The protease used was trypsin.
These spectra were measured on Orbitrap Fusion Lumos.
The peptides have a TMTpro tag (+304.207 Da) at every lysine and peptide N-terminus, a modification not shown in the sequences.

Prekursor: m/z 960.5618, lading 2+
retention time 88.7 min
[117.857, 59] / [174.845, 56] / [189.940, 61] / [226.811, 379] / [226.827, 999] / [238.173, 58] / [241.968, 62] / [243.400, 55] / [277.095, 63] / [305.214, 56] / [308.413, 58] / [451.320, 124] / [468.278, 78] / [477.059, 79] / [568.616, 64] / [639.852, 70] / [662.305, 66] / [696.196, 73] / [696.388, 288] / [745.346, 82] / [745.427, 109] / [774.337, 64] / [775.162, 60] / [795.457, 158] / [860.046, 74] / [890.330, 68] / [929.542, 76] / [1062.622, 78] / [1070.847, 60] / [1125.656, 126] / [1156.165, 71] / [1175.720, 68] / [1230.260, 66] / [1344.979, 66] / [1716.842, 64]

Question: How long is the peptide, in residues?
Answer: Peptide length = 11 residues.

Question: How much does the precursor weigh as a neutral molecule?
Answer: Result 1919.109 Da; calc: (m/z − 1.00728) × 2.

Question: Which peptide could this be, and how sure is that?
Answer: YLDVPVALMYK (0.99)

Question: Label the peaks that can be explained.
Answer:
- 451.320: y1
- 745.427: y3
- 929.542: y5
- 1125.656: y7
- 468.278: b1
- 696.388: b3
- 795.457: b4
- 1062.622: b7
- 305.214: intact tag

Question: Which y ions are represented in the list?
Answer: y1, y3, y5 and y7.